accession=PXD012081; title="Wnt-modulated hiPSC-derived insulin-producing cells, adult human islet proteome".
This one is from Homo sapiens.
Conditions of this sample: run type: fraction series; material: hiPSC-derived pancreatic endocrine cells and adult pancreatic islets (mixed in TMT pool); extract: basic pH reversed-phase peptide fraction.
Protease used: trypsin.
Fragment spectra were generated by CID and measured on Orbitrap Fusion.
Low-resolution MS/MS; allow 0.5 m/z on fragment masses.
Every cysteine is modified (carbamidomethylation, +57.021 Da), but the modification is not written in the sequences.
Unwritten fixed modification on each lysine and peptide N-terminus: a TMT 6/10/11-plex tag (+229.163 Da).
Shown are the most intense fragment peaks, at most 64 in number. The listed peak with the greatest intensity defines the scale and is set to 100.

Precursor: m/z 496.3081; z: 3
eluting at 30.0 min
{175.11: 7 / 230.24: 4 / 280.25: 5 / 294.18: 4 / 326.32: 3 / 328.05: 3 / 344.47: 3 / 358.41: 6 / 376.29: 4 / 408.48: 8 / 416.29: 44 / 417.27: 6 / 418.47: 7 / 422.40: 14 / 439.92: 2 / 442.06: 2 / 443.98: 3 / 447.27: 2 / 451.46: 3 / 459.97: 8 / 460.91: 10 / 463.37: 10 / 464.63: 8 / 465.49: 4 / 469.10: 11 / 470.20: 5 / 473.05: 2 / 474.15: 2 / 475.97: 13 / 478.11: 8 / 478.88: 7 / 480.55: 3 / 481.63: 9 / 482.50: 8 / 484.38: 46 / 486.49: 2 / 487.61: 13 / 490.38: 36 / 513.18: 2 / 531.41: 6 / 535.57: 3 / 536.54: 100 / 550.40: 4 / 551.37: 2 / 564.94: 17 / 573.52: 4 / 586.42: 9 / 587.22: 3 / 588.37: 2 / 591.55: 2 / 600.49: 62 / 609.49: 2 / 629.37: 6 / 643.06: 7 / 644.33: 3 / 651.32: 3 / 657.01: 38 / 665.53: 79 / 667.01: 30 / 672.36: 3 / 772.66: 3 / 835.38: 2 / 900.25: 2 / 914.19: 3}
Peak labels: y1 (175.11), y4 (416.29), y4 M+1 (417.27), b3^2 (422.40), prec-H2O^3 (490.38), y5 (531.41), b5^2 (536.54), b6^2 (564.94), b7^2 (600.49), y6 (644.33), b8^2 (657.01)
Top hit: KQQLDGALR
P(correct): 0.99
Modified residues: only the fixed ones
Calculated mass: 1485.9033 Da
Share of listed intensity explained: 45%
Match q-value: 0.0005
Source protein: Dystonin (DST, Q03001)
Location: 6478-6486
Organism: Homo sapiens
Precursor neutral mass: 1485.902 Da